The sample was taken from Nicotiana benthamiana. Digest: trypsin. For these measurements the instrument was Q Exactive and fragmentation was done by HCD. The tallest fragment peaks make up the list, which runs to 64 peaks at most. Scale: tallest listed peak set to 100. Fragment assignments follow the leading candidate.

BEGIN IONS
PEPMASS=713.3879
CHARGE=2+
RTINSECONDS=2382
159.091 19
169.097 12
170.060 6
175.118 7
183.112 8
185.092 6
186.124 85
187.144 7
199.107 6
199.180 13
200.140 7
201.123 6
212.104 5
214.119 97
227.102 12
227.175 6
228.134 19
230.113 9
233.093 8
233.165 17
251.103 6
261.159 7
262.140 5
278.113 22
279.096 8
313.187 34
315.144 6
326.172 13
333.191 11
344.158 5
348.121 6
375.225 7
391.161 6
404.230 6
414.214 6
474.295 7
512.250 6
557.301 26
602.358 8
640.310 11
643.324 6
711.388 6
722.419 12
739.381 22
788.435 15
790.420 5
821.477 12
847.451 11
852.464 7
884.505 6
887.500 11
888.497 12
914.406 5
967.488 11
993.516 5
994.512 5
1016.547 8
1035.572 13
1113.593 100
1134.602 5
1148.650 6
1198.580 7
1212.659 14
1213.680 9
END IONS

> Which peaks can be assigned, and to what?
159.091 (imm. W), 186.124 (a2), 199.107 (int. PE-28), 200.140 (int. QV-28), 214.119 (b2), 227.102 (int. PE), 228.134 (int. QV), 262.140 (y2), 313.187 (b3), 315.144 (int. WQ), 326.172 (int. VPE), 375.225 (y3), 414.214 (int. VWQ), 474.295 (y4), 512.250 (int. PEVW), 557.301 (y9^2), 602.358 (y5), 640.310 (int. PEVWQ), 739.381 (int. PEVWQV), 788.435 (y6), 887.500 (y7), 888.497 (y7 M+1), 1016.547 (y8), 1113.593 (y9), 1212.659 (y10)

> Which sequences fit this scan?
{"NVVPEVWQVLDK": "99%"}

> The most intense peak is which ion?
The m/z 1113.593 peak is y9, meaning the last 9 residues (PEVWQVLDK), charge 1+.